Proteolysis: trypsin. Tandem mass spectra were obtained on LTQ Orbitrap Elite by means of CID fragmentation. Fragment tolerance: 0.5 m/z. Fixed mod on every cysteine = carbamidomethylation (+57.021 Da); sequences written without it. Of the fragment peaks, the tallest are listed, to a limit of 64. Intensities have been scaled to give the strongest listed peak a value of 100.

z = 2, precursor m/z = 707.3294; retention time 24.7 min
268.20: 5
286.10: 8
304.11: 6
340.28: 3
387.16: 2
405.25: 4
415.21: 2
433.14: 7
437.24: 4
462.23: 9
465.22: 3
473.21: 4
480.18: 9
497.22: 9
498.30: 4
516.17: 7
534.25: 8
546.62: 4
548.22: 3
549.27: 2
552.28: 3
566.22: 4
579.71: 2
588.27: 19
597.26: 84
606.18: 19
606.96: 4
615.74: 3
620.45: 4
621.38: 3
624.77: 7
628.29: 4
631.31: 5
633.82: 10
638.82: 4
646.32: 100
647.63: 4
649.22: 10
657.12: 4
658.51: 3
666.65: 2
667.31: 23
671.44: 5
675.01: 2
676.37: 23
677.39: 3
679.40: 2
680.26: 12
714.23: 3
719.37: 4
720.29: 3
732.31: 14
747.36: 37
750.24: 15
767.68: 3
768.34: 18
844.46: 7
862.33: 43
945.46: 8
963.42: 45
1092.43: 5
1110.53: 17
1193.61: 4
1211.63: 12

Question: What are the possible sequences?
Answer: TTTFTDTPSGTRE - confident

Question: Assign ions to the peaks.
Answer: 646.32 y6, 597.26 y11-H2O^2, 963.42 y9, 862.33 y8, 747.36 y7, 667.31 b6, 606.18 y11^2, 768.34 b7, 1110.53 y10 or b11, 750.24 b7-H2O, 1211.63 y11, 649.22 b6-H2O, 633.82 b12^2, 462.23 y4, 945.46 y9-H2O, 534.25 b5-H2O, 433.14 b4-H2O, 844.46 y8-H2O, 1193.61 y11-H2O, 628.29 y6-H2O, 405.25 y3, 552.28 b5, 549.27 y5, 387.16 y3-H2O

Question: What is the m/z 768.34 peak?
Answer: m/z 768.34 is due to b7, that is, the first 7 residues (TTTFTDT), charge 1+.

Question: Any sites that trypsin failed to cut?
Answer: 1 missed: after R12.